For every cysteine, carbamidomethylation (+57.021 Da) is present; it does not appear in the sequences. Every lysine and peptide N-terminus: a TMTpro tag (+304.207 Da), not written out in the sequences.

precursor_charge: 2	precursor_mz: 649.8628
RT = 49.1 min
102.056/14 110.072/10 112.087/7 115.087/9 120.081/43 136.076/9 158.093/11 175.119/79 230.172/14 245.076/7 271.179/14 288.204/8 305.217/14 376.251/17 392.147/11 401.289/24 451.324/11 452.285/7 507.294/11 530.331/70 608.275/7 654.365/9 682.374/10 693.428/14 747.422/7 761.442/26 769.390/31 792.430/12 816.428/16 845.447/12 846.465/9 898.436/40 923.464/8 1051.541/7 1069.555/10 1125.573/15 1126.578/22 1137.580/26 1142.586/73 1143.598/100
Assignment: AMFDEILR - 99%
Modified residues: only the fixed ones
Elemental formula: C52[13C]7H96N12[15N]2O16S
Calculated mass: 1297.7025 Da
Error: +6.6 ppm
Bonds covered: 7 of 7
Protein match: HCLS1-binding protein 3 (Hs1bp3, Q3TC93)
Protein's organism: Mus musculus
Precursor neutral mass: 1297.711 Da
Fragment annotation: 102.056 = imm. E, 112.087 = imm. R-NH3, 120.081 = imm. F, 158.093 = y1-NH3, 175.119 = y1, 245.076 = internal DE, 271.179 = y2-NH3, 288.204 = y2, 305.217 = tag ion, 376.251 = b1, 392.147 = internal FDE, 401.289 = y3, 507.294 = b2, 530.331 = y4, 654.365 = b3, 769.390 = b4, 792.430 = y6, 898.436 = b5, 923.464 = y7

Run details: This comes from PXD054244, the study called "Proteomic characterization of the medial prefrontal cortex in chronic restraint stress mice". Origin (species): Mus musculus. Conditions of this sample: material: medial prefrontal cortex. Protein cleavage by trypsin. For these measurements the instrument was Orbitrap Fusion Lumos.